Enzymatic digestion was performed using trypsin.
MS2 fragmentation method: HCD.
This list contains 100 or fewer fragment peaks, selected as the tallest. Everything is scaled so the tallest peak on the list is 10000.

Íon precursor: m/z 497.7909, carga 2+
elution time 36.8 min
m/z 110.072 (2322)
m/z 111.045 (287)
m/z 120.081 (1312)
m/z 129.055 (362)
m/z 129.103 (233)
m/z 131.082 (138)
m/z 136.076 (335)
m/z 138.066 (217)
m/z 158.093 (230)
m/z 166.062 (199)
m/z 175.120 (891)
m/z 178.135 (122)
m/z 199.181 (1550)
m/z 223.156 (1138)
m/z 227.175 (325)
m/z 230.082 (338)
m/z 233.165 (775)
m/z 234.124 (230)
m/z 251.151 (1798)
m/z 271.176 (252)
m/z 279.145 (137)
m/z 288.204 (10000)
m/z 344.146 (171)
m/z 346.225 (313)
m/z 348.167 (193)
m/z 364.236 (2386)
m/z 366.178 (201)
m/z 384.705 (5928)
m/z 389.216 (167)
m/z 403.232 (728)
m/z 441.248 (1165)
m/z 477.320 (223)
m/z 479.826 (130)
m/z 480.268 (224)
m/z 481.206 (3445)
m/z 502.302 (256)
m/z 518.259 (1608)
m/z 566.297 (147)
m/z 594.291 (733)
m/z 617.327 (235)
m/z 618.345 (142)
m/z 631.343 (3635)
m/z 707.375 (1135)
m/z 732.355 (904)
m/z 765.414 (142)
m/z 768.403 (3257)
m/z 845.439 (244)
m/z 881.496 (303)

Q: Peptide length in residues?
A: The peptide has 8 residues.

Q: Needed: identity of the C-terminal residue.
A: Arginine (R)

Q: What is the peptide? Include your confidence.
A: ILHIDDIR
Assignment confidence: firm, 99%
Competing matches: n/a

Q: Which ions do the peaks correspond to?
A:
m/z 288.204: y2
m/z 384.705: y6^2
m/z 631.343: y5
m/z 481.206: int(HIDD)
m/z 768.403: y6
m/z 364.236: b3
m/z 110.072: imm H
m/z 251.151: int(LH)
m/z 518.259: y4
m/z 199.181: a2
m/z 441.248: y7^2
m/z 223.156: int(LH-CO)
m/z 707.375: b6
m/z 175.120: y1
m/z 403.232: y3
m/z 227.175: b2
m/z 346.225: b3-H2O
m/z 881.496: y7
m/z 271.176: y2-NH3
m/z 158.093: y1-NH3
m/z 477.320: b4
m/z 366.178: int(HID)
m/z 344.146: int(IDD)

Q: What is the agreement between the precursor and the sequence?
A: From the calculated m/z, 497.7876, an error of +6.5 ppm follows.